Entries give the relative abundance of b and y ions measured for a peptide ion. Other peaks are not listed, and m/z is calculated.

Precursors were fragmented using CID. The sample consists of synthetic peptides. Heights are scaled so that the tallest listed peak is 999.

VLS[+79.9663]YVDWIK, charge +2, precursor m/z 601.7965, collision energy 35
<pre>
213.16:60 b2
260.20:20 y2
380.16:30 b3
412.22:20 y6(2+)
446.28:110 y3
543.22:170 b4
552.26:999 y8(2+)
561.30:80 y4
660.37:70 y5
757.32:30 b6
823.43:50 y6
943.40:20 b7
990.43:180 y7
1056.48:10 b8
1103.52:10 y8
</pre>

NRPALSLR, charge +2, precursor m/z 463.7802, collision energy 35
<pre>
175.12:140 y1
220.12:20 b4(2+)
244.66:20 y4(2+)
271.15:250 b2
288.20:20 y2
328.71:70 y6(2+)
375.24:50 y3
406.76:50 y7(2+)
439.24:40 b4
488.32:80 y4
552.33:100 b5
559.36:40 y5
639.36:150 b6
656.41:999 y6
752.44:220 b7
</pre>

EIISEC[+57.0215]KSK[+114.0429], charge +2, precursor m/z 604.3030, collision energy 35
<pre>
243.13:250 b2
261.16:110 y1
348.19:160 y2
356.22:110 b3
383.18:50 y5(2+)
426.70:130 y6(2+)
430.71:20 b7(2+)
443.25:60 b4
474.23:100 b8(2+)
476.28:130 y3
483.24:729 y7(2+)
539.78:110 y8(2+)
572.29:230 b5
636.31:619 y4
732.32:40 b6
765.36:270 y5
852.39:999 y6
860.42:40 b7
947.45:130 b8
965.47:360 y7
1078.56:20 y8
</pre>

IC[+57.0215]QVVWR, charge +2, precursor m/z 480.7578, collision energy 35
<pre>
175.12:30 y1
274.12:280 b2
361.20:210 y2
402.18:110 b3
424.22:350 y6(2+)
460.27:220 y3
501.25:100 b4
559.34:250 y4
600.32:90 b5
687.39:999 y5
786.40:40 b6
847.42:110 y6
</pre>

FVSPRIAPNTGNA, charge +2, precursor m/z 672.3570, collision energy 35
<pre>
247.14:60 b2
261.12:10 y3
334.18:50 b3
362.17:40 y4
457.25:20 y9(2+)
476.21:10 y5
491.78:20 b9(2+)
505.77:130 y10(2+)
542.30:100 b10(2+)
549.29:350 y11(2+)
570.81:70 b11(2+)
573.26:799 y6
587.33:80 b5
598.82:40 y12(2+)
627.83:519 b12(2+)
644.30:190 y7
700.41:130 b6
757.38:40 y8
771.45:999 b7
868.50:20 b8
913.48:40 y9
982.55:110 b9
1010.54:200 y10
1083.59:90 b10
1097.57:250 y11
1140.62:120 b11
</pre>